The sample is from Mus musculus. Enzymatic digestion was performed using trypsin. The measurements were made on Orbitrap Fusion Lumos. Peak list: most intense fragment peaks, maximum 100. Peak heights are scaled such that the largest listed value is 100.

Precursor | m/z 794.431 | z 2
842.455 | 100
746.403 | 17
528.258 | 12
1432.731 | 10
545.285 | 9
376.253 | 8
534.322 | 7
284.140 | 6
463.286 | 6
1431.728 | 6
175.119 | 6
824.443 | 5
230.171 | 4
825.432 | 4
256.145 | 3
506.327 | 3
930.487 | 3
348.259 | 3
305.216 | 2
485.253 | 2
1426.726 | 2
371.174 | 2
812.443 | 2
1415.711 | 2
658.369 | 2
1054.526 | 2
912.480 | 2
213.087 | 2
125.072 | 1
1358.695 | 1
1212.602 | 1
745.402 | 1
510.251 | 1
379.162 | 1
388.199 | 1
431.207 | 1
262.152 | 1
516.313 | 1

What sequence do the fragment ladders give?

The neutral mass is 1586.847 Da for the 2+ precursor at m/z 794.431.

y ions: C-terminus first, starting mass water plus a proton (19.018):
y1 175.119: +156.101 = R
y2 262.152: +87.033 = S
y4 545.285: +283.133 = tentatively P + W, order unknown
y5 658.369: +113.084 = L/I
y6 745.402: +87.033 = S
y7 842.455: +97.053 = P
y9 1054.526: +212.071 = tentatively D + P, order unknown
y11 1212.602: +158.076 = tentatively A + S, or G + T, order unknown
MH+ exceeds the last y ion by 375.25, corresponding to A with the terminal +304.21

Beginning at a proton (1.007), read the b ions from the N-terminus:
b1 376.253: +375.246 = A with the terminal +304.21
b2 463.286: +87.033 = S
b3 534.322: +71.036 = A
b5 746.403: +212.081 = tentatively D + P, order unknown
b7 930.487: +184.084 = tentatively P + S, order unknown

These steps get as far as [TMTpro]-ASA[212.081 Da]PSL[283.133 Da]SR, leaving the gaps open. Any L could be I.

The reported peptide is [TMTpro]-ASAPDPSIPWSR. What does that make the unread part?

PD weighs 212.080, for the gap of 212.081.
PW weighs 283.132, for the gap of 283.133.
Peptide mass: 1586.838 Da (calculated).

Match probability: 99%
Peak labels:
| m/z | ion |
|---|---|
| 175.119 | y1 +R |
| 262.152 | y2 +S |
| 545.285 | y4 +PW |
| 658.369 | y5 +I |
| 745.402 | y6 +S |
| 842.455 | y7 +P |
| 1054.526 | y9 +PD |
| 1212.602 | y11 +SA |
| 376.253 | b1 +[TMTpro]-A |
| 463.286 | b2 +S |
| 534.322 | b3 +A |
| 746.403 | b5 +PD |
| 930.487 | b7 +PS |
| 431.207 | y3-NH3 |
| 528.258 | y4-NH3 |
| 824.443 | y7-H2O |
| 516.313 | b3-H2O |
| 912.480 | b7-H2O |
| 348.259 | a1 |
| 506.327 | a3 |
| 213.087 | internal PD |
| 256.145 | internal PW-CO |
| 284.140 | internal PW |
| 371.174 | internal PWS |
| 305.216 | tag ion |